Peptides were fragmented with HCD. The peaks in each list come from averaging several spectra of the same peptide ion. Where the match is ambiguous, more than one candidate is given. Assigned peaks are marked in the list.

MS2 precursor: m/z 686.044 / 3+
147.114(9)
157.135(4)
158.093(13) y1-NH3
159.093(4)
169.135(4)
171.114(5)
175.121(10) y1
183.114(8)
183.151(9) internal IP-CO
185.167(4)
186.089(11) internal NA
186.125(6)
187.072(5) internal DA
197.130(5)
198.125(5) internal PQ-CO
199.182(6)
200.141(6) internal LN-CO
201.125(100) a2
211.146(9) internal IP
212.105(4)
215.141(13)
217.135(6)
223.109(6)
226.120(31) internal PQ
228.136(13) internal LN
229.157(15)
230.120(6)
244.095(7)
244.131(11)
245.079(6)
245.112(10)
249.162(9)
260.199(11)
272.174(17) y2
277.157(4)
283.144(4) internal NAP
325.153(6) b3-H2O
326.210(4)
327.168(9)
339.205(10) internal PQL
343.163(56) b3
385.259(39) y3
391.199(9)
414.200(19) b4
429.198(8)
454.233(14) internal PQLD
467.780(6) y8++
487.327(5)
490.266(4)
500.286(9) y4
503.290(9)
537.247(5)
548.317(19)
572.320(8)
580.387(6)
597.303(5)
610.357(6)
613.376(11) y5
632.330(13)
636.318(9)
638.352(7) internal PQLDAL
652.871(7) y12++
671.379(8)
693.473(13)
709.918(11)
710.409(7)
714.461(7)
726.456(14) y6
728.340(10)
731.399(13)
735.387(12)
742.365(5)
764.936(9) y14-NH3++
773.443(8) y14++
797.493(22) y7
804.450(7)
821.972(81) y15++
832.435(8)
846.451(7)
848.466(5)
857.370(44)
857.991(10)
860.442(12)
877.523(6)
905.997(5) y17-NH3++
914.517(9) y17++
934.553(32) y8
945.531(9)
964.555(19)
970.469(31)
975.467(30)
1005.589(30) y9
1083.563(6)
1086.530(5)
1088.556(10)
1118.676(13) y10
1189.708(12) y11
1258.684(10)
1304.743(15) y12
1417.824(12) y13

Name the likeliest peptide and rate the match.
DLNAPQLDALAHALLDIPR
Confidence: confident
Alternatives: none found